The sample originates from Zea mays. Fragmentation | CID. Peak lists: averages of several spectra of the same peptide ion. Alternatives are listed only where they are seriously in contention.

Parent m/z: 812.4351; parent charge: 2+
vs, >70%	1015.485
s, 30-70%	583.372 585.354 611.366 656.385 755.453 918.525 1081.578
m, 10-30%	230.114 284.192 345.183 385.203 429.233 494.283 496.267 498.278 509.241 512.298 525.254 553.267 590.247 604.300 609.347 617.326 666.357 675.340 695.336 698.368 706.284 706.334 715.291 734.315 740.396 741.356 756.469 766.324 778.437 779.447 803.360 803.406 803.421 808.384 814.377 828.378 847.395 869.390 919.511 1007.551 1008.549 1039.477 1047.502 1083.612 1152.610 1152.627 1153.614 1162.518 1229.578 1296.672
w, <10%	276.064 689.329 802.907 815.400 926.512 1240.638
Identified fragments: 585.35 y5+ | 656.39 y6+ +A | 755.45 y7+ +V | 918.53 y8+ +Y | 1081.58 y9+ +Y | 1152.63 y10+ +A | 1296.67 y12+ +GS | 698.37 y13++ +V | 385.20 b4+ | 706.33 b7+ +SAY | 869.39 b8+ +Y | 1039.48 b10+ +VA | 525.25 b6-H2O+ | 803.42 precursor-H2O++ | 756.47 y7+ iso1
Candidate: DIVGSAYYVAPEVLK
Confidence: very strong, 99%
PTMs: none
Chemical formula: C76H118N16O23
Bond coverage: 9 of 14